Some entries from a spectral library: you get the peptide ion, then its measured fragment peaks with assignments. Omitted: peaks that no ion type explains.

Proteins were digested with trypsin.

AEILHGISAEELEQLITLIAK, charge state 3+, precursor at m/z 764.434
159.077 (4%) SA internal
173.092 (9%) a2
197.129 (17%) IT-H2O internal
199.181 (11%) IL-CO internal
200.139 (5%) y2-H2O
201.087 (27%) b2
201.123 (11%) y2-NH3
215.139 (35%) IT internal
218.150 (26%) y2
225.124 (6%) EI-H2O internal
227.175 (6%) IL internal
242.149 (6%) QL internal
243.134 (20%) EI internal
308.171 (4%) LHG internal
310.213 (24%) LIT-H2O internal
311.171 (3%) b6++
328.224 (16%) LIT internal
331.233 (23%) y3
353.182 (4%) LEQ-H2O internal
371.190 (5%) LEQ internal
441.302 (8%) y8-H2O++
444.318 (16%) y4
456.281 (5%) QLIT internal
484.276 (3%) LEQL internal
536.317 (5%) a5
545.367 (47%) y5
564.316 (7%) b5
621.341 (21%) b6
658.450 (47%) y6
734.422 (37%) b7
771.533 (30%) y7
803.443 (14%) b8-H2O
821.450 (5%) b8
874.484 (7%) b9-H2O
892.485 (16%) b9
899.594 (10%) y8
1021.528 (46%) b10
1132.563 (8%) b11-H2O
1150.569 (100%) b11
1263.655 (7%) b12
Posterior probability: 99%